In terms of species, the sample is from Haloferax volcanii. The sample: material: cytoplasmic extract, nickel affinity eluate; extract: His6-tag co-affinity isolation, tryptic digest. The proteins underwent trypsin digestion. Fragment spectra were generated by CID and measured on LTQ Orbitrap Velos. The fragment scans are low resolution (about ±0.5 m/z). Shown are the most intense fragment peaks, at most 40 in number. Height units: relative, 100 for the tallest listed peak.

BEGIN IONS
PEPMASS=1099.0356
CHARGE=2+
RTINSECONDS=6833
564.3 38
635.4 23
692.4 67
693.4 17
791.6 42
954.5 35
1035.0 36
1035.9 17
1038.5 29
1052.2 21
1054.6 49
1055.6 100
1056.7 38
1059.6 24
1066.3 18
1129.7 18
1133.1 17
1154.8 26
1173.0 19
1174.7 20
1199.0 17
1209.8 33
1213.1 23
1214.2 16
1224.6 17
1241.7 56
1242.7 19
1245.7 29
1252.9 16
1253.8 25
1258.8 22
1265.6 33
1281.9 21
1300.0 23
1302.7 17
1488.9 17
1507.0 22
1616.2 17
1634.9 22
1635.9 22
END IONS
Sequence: GEIGDEIELSVTYVGAPEYR (90%)
Formula: C97H149N23O35 | Precursor error: -0.9 ppm | Bond coverage: 8 of 19 | From protein: Translation initiation factor 2 subunit alpha (eif2a, A0A558G7Y3) | Species: Haloferax volcanii | Neutral mass: 2196.057 Da | Peptide ends: one end was not made by the enzyme | Residues whose order the peaks leave open: G1-L9, P17-R20
Peak identities: 1055.6 -> y9, 692.4 -> y6, 1241.7 -> y11, 791.6 -> y7, 564.3 -> y4, 1056.7 -> y9 M+1, 954.5 -> y8, 1038.5 -> y9-NH3, 1154.8 -> y10, 635.4 -> y5, 1242.7 -> y11 M+1, 693.4 -> y6 M+1